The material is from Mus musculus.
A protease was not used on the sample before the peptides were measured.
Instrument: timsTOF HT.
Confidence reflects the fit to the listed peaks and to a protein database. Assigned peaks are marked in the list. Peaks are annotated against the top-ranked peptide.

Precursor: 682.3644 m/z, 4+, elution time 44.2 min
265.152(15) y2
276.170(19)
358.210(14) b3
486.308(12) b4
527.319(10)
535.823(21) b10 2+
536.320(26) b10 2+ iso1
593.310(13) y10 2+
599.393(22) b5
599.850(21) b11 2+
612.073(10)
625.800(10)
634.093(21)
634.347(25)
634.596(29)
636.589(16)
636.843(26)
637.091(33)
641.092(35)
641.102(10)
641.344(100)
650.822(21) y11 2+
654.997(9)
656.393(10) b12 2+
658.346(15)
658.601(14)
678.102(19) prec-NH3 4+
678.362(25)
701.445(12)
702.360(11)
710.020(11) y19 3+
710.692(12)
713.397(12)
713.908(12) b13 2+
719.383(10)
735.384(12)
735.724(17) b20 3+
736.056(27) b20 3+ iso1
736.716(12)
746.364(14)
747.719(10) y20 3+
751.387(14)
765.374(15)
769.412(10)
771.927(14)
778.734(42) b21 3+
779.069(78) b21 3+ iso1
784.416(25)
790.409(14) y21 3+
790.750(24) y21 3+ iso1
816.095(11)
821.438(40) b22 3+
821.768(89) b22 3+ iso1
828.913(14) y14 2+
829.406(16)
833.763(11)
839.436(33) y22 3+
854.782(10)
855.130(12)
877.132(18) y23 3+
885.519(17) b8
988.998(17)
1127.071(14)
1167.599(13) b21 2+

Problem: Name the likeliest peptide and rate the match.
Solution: PLFKLTGQGKQIDDAMRSFAEKVF
Confidence: 0.99
Could also be: none in contention

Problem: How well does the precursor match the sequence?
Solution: The deviation from the calculated m/z of 682.3638 is +0.9 ppm.